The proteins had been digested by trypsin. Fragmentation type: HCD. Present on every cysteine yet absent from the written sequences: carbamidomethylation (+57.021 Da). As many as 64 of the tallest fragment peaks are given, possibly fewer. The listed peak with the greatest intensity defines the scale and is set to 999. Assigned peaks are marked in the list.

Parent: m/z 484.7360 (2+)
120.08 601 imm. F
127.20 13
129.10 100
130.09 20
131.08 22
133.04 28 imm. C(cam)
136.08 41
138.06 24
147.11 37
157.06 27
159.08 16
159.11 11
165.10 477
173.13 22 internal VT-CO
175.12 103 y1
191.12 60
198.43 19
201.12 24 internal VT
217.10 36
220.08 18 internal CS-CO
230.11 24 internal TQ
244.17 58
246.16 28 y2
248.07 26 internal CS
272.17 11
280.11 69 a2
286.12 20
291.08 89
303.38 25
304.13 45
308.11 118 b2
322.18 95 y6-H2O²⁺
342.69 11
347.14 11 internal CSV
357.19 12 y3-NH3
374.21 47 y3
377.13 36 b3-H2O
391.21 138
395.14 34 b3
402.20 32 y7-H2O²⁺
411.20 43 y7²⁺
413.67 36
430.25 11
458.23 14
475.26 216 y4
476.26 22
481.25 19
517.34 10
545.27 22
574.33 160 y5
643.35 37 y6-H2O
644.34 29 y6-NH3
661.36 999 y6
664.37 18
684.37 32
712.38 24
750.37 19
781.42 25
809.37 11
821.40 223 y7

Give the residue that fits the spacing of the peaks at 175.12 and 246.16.
Spacing 71.04 -> alanine (A), residue mass 71.04.

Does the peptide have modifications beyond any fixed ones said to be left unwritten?
No modifications to list.

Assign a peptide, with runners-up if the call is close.
FCSVTQAR
Confidence in the match: very high, 99%

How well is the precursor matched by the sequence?
m/z (calc) = 484.7346; error = +3.0 ppm.